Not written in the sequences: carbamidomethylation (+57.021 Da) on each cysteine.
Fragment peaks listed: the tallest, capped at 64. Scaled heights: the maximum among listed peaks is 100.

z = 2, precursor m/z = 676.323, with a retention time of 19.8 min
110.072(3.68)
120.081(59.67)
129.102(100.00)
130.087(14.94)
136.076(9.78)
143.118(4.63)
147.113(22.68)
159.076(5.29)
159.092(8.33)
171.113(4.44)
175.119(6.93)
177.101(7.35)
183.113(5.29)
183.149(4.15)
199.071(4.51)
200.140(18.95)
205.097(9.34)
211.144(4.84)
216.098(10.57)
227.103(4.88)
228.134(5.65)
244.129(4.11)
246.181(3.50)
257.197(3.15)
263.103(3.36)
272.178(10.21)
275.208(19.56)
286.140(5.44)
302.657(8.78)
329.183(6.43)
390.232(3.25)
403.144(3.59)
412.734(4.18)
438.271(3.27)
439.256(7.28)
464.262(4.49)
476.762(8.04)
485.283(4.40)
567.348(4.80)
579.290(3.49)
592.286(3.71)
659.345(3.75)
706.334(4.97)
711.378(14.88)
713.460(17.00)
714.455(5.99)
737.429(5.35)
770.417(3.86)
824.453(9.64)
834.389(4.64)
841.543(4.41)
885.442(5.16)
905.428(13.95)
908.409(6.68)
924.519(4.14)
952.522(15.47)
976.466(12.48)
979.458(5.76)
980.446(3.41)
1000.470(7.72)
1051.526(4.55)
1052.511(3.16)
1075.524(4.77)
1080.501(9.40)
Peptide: FGFDDAFNYKK (confidence 99%)
PTMs: none | Calculated mass: 1350.6245 Da | Matched intensity: 44% | Bond coverage: 7 of 10 | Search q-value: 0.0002 | Measured neutral mass: 1350.631 Da | Stretches of unproven order: F1-G2, A6-N8
Peak identities:
mz,ion
129.102,y1-H2O
120.081,F immonium
147.113,y1
275.208,y2
130.087,y1-NH3
136.076,Y immonium
205.097,b2
1000.470,y8
177.101,a2
885.442,y7
770.417,y6
438.271,y3
257.197,y2-H2O
Probably co-isolated: SQLRPEIQVAAQNCWVK [z=3] - b2 216.098, y2 246.181, b3 329.183, b4 485.283, y5 706.334, b6 711.378, y6 834.389, y7 905.428, b8 952.522, y8 976.466

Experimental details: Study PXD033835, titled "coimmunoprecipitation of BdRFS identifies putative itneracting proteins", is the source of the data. This one is from Brachypodium distachyon. Conditions of this sample: material: leaf; health: healthy; extract: co-immunoprecipitation eluate, in-gel trypsin digest. Digestion enzyme: trypsin. MS/MS on Q Exactive HF, fragmentation by HCD.